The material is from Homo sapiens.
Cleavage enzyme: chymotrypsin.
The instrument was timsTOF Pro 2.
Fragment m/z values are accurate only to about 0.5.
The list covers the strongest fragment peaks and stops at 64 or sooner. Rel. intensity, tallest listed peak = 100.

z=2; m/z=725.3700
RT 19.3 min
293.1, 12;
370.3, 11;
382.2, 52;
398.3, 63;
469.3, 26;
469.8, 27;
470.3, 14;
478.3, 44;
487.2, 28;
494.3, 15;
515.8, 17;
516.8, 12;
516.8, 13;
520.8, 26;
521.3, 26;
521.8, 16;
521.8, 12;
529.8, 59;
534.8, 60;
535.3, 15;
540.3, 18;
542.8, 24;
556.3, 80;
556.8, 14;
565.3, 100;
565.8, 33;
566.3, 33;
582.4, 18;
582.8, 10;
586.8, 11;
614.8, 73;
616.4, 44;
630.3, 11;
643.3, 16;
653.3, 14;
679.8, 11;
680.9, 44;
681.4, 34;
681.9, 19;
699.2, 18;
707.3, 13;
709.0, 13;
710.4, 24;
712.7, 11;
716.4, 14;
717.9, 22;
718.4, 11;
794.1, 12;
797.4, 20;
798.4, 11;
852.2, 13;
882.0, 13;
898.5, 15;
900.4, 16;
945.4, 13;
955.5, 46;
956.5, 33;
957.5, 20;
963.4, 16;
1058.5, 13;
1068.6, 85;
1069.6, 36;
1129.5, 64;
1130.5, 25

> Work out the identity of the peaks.
370.3 a(4) | 382.2 y(3) | 398.3 b(4) | 478.3 b(5)-NH3 or b(11)²⁺ | 534.8 b(12)²⁺ | 565.3 b(6)-NH3 | 582.4 b(6) | 616.4 b(13)²⁺ | 653.3 y(6) | 680.9 b(14)²⁺ | 710.4 b(8) | 716.4 precursor-H2O²⁺ | 797.4 b(9) | 798.4 b(9) iso1 | 898.5 b(10) | 955.5 y(10) | 956.5 y(10) iso1 | 1068.6 b(12) | 1069.6 b(12) iso1

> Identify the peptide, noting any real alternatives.
RAAVPSGASTGIYEA [secure, 99%]